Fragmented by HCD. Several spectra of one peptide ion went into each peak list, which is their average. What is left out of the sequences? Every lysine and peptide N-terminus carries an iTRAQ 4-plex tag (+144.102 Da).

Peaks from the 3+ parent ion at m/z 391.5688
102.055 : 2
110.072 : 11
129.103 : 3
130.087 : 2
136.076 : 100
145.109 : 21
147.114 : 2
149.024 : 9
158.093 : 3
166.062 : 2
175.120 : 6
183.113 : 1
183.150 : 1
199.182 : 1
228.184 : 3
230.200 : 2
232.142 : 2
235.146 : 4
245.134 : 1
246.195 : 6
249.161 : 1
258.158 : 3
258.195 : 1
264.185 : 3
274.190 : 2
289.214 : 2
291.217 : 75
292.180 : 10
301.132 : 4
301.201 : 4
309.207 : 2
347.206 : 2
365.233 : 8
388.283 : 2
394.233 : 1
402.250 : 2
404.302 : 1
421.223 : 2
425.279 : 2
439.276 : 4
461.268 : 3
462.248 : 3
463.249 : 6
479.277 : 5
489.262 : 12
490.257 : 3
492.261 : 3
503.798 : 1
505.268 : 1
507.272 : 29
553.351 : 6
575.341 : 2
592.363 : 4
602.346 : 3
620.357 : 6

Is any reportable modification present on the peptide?
None.

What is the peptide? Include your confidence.
FTNLYVK [95%]

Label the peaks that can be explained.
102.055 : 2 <?>
110.072 : 11 <?>
129.103 : 3 <?>
130.087 : 2 <?>
136.076 : 100 <imm. Y>
145.109 : 21 <intact tag>
147.114 : 2 <?>
149.024 : 9 <?>
158.093 : 3 <?>
166.062 : 2 <?>
175.120 : 6 <?>
183.113 : 1 <?>
183.150 : 1 <?>
199.182 : 1 <?>
228.184 : 3 <?>
230.200 : 2 <?>
232.142 : 2 <?>
235.146 : 4 <?>
245.134 : 1 <?>
246.195 : 6 <?>
249.161 : 1 <?>
258.158 : 3 <?>
258.195 : 1 <?>
264.185 : 3 <a1>
274.190 : 2 <y1-NH3>
289.214 : 2 <?>
291.217 : 75 <y1>
292.180 : 10 <b1>
301.132 : 4 <?>
301.201 : 4 <?>
309.207 : 2 <?>
347.206 : 2 <?>
365.233 : 8 <a2>
388.283 : 2 <?>
394.233 : 1 <?>
402.250 : 2 <?>
404.302 : 1 <?>
421.223 : 2 <?>
425.279 : 2 <?>
439.276 : 4 <?>
461.268 : 3 <?>
462.248 : 3 <?>
463.249 : 6 <?>
479.277 : 5 <a3>
489.262 : 12 <b3-H2O>
490.257 : 3 <b3-H2O isotope>
492.261 : 3 <?>
503.798 : 1 <?>
505.268 : 1 <?>
507.272 : 29 <b3>
553.351 : 6 <y3>
575.341 : 2 <?>
592.363 : 4 <a4>
602.346 : 3 <b4-H2O>
620.357 : 6 <b4>

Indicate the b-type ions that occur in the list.
b1, b3 and b4.